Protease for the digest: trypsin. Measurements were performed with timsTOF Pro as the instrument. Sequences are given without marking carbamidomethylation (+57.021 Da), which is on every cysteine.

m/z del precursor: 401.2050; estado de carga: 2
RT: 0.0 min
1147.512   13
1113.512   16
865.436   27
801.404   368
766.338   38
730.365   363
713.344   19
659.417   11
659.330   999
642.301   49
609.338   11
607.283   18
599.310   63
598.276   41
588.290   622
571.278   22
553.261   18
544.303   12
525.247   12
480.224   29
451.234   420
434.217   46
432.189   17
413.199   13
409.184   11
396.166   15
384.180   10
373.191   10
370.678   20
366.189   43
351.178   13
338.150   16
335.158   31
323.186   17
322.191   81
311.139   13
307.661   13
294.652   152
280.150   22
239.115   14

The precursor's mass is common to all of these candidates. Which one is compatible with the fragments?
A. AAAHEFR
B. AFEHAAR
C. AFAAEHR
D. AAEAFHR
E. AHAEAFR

Answer: A

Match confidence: confident, 99%
What each peak is: y2 (322.191), y3 (451.234), y4 (588.290), y4^2 (294.652), y5 (659.330), y6 (730.365), b4 (351.178), b5 (480.224), y5-17 (642.301), y6-17 (713.344), a4 (323.186), precursor (801.404), internal AHE (338.150), internal AAHE (409.184)